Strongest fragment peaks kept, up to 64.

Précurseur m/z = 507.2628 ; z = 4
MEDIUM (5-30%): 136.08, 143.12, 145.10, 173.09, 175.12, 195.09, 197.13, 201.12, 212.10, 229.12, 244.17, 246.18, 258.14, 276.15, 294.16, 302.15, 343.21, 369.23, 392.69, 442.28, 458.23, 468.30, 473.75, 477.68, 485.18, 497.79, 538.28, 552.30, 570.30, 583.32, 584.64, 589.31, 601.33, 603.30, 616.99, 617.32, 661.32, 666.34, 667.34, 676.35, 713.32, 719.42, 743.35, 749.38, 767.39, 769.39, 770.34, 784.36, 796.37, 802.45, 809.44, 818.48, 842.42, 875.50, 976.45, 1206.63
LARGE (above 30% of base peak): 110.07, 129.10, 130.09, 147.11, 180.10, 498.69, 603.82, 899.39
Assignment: IM(ox)GPNYKPGKKEDLYEK (98%)
Mods: oxidation on M2
Precursor mass error: -1.0 ppm
Intensity explained: 28%
Protein match: Tr-type G domain-containing protein (DPMN_107685, A0A9D4K7C8)
Position in protein: 423-439
Measured neutral mass: 2025.022 Da
Peak annotations: y1-H2O at 129.10, y1-NH3 at 130.09, imm(Y) at 136.08, y1 at 147.11, b2-CH4SO at 197.13, y2-H2O at 258.14, y2 at 276.15, y4 at 552.30, y14³⁺ at 570.30, y15³⁺ at 589.31, y10²⁺ at 603.82, y5 at 667.34, y6 at 796.37, y10 at 1206.63
Likely interfering peptide: HGVMIGATVK (2+, m/z 506.78): b2 at 195.09, y2 at 246.18, b3 at 294.16, b5 at 538.28, b7 at 666.34, b8 at 767.39, y8 at 818.48, y9 at 875.50

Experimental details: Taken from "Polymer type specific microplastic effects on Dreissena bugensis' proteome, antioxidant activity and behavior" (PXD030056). Organism(s): Dreissena rostriformis bugensis. Sample conditions: material: digestive gland. Cleaved with trypsin. Acquired on Q Exactive HF-X.